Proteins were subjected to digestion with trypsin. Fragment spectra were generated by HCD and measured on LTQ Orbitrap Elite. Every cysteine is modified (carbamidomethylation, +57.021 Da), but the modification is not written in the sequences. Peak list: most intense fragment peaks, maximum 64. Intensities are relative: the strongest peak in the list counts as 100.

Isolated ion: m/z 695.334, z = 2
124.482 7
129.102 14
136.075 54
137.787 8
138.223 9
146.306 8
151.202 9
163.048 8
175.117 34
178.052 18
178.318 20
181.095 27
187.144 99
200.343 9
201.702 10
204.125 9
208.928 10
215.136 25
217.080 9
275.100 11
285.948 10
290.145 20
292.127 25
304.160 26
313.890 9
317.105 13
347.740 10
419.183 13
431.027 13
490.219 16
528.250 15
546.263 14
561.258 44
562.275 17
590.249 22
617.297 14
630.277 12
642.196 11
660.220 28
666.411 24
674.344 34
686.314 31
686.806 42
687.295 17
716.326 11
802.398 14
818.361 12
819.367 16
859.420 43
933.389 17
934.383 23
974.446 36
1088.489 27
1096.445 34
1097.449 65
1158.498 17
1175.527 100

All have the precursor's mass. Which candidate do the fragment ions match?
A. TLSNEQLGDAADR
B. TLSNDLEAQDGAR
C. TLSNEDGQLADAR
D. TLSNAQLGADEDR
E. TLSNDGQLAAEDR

It's E: TLSNDGQLAAEDR.

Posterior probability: 99%
Explained peaks: 175.117 is y(1) | 187.144 is a(2) | 215.136 is b(2) | 290.145 is y(2) | 317.105 is SND internal | 419.183 is y(3) | 490.219 is y(4) | 561.258 is y(5) | 674.344 is y(6) | 686.314 is precursor-H2O^2 | 686.806 is precursor-NH3^2 | 716.326 is b(7) | 802.398 is y(7) | 859.420 is y(8) | 974.446 is y(9) | 1088.489 is y(10) | 1158.498 is y(11)-NH3 | 1175.527 is y(11)